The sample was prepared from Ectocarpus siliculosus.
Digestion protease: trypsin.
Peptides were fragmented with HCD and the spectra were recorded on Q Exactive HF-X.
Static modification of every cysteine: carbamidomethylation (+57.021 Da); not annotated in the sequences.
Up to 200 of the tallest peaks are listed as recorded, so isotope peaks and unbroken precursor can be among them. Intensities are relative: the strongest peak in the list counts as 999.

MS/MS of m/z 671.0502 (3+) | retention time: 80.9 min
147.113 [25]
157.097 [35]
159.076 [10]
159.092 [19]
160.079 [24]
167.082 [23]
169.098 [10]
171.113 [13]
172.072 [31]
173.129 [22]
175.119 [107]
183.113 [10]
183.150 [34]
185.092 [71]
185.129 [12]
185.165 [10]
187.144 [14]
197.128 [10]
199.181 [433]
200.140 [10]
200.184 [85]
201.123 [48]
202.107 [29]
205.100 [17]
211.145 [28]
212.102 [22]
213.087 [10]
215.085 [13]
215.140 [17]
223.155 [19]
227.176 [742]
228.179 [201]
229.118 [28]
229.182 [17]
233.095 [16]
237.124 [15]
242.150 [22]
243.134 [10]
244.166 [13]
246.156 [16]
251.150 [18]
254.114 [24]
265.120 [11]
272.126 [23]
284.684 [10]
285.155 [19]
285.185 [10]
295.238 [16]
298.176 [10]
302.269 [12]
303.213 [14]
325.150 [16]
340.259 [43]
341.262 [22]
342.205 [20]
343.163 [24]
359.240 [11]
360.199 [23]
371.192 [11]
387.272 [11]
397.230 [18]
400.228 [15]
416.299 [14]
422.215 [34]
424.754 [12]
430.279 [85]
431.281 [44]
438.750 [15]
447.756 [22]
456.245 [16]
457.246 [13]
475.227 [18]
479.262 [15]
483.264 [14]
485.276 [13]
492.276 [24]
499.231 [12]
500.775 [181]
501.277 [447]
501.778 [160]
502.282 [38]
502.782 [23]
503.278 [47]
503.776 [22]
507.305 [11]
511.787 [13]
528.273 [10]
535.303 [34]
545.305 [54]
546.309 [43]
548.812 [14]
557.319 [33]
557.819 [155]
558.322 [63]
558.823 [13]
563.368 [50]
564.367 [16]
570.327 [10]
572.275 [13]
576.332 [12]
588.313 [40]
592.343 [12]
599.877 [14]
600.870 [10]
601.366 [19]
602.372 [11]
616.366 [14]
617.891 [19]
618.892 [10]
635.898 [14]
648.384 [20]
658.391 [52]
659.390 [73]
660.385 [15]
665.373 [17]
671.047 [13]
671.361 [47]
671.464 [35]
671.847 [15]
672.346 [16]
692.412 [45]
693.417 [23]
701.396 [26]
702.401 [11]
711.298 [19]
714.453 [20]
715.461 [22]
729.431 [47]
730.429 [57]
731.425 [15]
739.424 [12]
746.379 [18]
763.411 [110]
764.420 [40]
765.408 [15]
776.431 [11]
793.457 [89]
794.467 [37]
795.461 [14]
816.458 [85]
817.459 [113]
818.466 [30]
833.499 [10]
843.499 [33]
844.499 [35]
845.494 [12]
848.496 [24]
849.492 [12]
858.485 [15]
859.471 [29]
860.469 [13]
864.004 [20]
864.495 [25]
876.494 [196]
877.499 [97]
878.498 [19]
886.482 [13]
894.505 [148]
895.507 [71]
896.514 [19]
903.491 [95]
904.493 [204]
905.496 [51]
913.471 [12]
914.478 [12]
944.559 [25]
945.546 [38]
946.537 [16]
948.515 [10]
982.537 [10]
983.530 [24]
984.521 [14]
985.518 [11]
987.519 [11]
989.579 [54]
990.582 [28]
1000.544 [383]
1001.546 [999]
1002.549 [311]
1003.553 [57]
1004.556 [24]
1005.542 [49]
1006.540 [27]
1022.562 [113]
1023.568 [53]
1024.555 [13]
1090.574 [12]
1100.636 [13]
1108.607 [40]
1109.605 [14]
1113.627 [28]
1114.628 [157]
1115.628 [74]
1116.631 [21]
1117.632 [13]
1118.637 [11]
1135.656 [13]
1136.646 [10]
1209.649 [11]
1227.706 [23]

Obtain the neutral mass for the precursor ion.
2010.129 Da, where the mass equals 3 times (m/z − 1.00728).

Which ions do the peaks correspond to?
- 175.119: y1 +R
- 303.213: y2 +K
- 416.299: y3 +L
- 563.368: y4 +F
- 692.412: y5 +E
- 793.457: y6 +T
- 397.230: y6^2+
- 894.505: y7 +T
- 447.756: y7^2+
- 1022.562: y8 +Q
- 511.787: y8^2+
- 1135.656: y9 +I
- 864.004: y14^2+
- 576.332: y14^3+
- 172.072: b2 +NG
- 285.155: b3 +I
- 422.215: b4 +H
- 535.303: b5 +I
- 648.384: b6 +L
- 763.411: b7 +D
- 876.494: b8 +L
- 438.750: b8^2+
- 989.579: b9 +I
- 200.140: y3-NH3^2+
- 776.431: y6-NH3
- 1005.542: y8-NH3
- 746.379: b7-NH3
- 858.485: b8-H2O
- 859.471: b8-NH3
- 507.305: a5
- 848.496: a8
- 665.373: parent-NH3^3+
- 671.047: parent^3+
- 564.367: y4 isotope
- 693.417: y5 isotope
- 764.420: b7 isotope
- 794.467: y6 isotope
- 849.492: a8 isotope
- 860.469: b8-NH3 isotope
- 877.499: b8 isotope
- 878.498: b8 2nd isotope
- 895.507: y7 isotope
- 896.514: y7 2nd isotope
- 990.582: b9 isotope
- 1006.540: y8-NH3 isotope
- 1023.568: y8 isotope

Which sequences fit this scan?
NGIHILDLIQTTEFLKR, probability 99%
Apparently also in the isolation window: ILLPSSALDALAR, 2+, precursor 670.40. Ions: b2 227.176, y2 246.156, b3 340.259, y3 359.240, y4 430.279, y5 545.305, y6 658.391, y7 729.431, y8 816.458, y9 903.491, y10 1000.544, y11 1113.627